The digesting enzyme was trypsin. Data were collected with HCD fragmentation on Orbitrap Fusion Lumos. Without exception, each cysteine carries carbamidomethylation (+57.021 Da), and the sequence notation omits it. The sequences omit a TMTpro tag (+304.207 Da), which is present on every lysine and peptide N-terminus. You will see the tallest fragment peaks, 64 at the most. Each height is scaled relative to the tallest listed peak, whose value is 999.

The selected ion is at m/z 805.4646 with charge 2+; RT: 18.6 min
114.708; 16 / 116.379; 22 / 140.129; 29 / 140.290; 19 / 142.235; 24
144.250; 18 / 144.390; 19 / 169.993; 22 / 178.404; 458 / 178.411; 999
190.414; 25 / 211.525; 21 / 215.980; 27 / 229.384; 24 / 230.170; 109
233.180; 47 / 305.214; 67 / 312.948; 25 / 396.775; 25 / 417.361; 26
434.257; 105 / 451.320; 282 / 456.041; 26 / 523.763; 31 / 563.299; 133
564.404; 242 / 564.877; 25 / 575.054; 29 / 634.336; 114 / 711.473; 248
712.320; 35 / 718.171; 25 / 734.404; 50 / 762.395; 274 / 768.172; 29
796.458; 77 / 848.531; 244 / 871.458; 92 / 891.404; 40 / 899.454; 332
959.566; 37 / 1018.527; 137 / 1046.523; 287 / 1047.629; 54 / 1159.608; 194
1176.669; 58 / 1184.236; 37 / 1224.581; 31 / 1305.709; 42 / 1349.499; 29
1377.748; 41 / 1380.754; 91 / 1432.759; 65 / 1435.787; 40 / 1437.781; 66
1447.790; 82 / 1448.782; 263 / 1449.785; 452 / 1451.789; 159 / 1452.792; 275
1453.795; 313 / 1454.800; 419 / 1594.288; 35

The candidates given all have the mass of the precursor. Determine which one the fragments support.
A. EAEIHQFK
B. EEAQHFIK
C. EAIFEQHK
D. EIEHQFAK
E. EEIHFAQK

Answer: B
b and y ions matched to peaks: 5 for A, 14 for B, 4 for C, 4 for D and 6 for E.

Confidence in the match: 99%
Identified fragments: 899.454 [b_5]; 1046.523 [b_6]; 451.320 [y_1]; 762.395 [b_4]; 711.473 [y_3]; 848.531 [y_4]; 564.404 [y_2]; 1159.608 [b_7]; 1018.527 [a_6]; 563.299 [b_2]; 634.336 [b_3]; 434.257 [b_1]; 871.458 [a_5]; 796.458 [parent-H2O^2]; 305.214 [intact tag]; 1176.669 [y_7]; 1047.629 [y_6]; 734.404 [a_4]; 959.566 [y_5-NH3]; 523.763 [b_6^2]